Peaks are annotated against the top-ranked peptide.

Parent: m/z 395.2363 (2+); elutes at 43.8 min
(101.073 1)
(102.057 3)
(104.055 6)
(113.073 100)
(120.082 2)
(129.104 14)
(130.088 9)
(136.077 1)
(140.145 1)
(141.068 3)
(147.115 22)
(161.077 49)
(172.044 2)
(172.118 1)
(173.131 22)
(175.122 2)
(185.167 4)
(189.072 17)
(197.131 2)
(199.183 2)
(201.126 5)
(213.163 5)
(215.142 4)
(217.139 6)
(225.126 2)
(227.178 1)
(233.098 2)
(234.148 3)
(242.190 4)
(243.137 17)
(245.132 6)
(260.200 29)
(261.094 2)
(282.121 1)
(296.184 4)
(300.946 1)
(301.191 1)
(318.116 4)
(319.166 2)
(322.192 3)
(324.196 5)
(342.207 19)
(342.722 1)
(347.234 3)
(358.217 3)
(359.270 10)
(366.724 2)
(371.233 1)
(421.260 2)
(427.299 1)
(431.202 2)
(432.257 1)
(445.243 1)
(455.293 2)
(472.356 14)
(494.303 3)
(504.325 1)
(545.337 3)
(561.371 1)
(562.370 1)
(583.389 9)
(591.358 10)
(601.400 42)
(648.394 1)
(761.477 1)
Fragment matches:
mz,ion
161.077,a2
601.400,y5
260.200,y2
147.115,y1
342.207,internal ELV
243.137,internal EL
189.072,b2
472.356,y4
129.104,y1-H2O
359.270,y3
583.389,y5-H2O
130.088,y1-NH3
104.055,immonium M
213.163,internal LV
324.196,internal ELV-H2O
185.167,internal LV-CO
318.116,b3
215.142,internal EL-CO
242.190,y2-H2O
102.057,immonium E
261.094,internal ME
233.098,internal ME-CO
431.202,b4
455.293,internal ELVI
225.126,internal EL-H2O
366.724,y6++
Suggested sequence: GMELVIK
Confidence in the match: 0.40
Not ruled out: GMLEVIK 0.35; other 0.25
Neutral mass: 788.458 Da

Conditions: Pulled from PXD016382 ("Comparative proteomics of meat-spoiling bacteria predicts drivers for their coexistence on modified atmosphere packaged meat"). Sample conditions: material: bacterial cells; medium: meat simulation medium; time: exponential growth phase. For digestion, trypsin was used. Fragmentation was carried out by HCD, with Q Exactive HF-X as the instrument.